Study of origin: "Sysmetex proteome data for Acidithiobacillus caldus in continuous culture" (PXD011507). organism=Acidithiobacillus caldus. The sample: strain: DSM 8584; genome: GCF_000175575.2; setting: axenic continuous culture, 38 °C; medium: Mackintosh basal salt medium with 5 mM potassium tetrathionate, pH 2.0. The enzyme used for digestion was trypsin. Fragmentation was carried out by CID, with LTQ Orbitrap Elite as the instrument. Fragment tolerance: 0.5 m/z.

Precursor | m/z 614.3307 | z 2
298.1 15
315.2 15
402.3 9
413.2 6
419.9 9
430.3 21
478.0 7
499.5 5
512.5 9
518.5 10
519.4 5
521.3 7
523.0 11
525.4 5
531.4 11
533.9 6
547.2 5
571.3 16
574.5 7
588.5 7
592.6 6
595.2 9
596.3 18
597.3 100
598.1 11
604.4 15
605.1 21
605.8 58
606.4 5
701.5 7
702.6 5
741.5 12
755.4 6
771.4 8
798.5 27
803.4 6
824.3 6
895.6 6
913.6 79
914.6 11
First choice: WQDGPLTLAAR
Est. probability: 99%
PTMs: none; Theoretical neutral mass: 1226.6408 Da; Share of listed intensity explained: 48%; Backbone bonds with an ion: 5 of 10; Measured neutral mass: 1226.647 Da
Annotation: {"y9": 913.6, "precursor-H2O(2+)": 605.8, "y8": 798.5, "y4 or b3": 430.3, "b2": 315.2, "b2-NH3": 298.1, "y7": 741.5, "y5": 531.4, "y9 iso1": 914.6, "a3": 402.3, "y10-H2O(2+)": 512.5, "y10(2+)": 521.3, "y9-H2O": 895.6, "b3-NH3": 413.2}